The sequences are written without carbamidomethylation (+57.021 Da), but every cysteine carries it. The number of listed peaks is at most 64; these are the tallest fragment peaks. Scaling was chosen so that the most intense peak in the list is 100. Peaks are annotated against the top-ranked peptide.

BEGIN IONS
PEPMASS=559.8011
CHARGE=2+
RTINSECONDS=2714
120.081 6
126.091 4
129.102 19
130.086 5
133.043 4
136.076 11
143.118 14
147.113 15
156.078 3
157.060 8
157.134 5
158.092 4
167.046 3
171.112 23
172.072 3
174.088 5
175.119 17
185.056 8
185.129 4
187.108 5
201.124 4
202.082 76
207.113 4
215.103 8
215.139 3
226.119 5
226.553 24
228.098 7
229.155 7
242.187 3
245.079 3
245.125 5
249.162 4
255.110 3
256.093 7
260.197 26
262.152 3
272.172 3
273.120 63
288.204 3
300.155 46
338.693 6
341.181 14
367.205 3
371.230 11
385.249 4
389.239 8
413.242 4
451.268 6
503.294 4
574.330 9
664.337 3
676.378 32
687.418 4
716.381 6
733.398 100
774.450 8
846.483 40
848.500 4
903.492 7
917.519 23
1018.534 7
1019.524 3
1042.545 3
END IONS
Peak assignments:
175.12,y1 +R
288.20,y2 +L
451.27,y3 +Y
676.38,y5 +PQ
338.69,y5^2
733.40,y6 +G
367.21,y6^2
846.48,y7 +L
917.52,y8 +A
202.08,b2 +SN
273.12,b3 +A
158.09,y1-17
185.06,b2-17
255.11,b3-18
256.09,b3-17
174.09,a2
245.13,a3
143.12,LG-28 internal
157.13,AL-28 internal
171.11,LG internal
185.13,AL internal
226.12,PQ internal
136.08,imm(Y)
Ranking:
1) SNALGPQYLR | 99%
Mods: none; Elemental formula: C49H79N15O15; Calculated monoisotopic mass: 1117.5880 Da; Source protein: tRNA(Met) cytidine acetate ligase (tmcAL, A0ABX5QT02); Protein positions: 322-331; Species: Fervidobacterium changbaicum; Observed mass: 1117.588 Da; Order taken from the database: S1-N2, P6-Q7

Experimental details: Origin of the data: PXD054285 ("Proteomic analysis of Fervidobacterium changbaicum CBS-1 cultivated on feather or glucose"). Taxonomy: Fervidobacterium changbaicum. Sample conditions: strain: CBS-1; genome: CP026721. Proteins were cut into peptides with trypsin. The spectra were recorded on Orbitrap Exploris 480.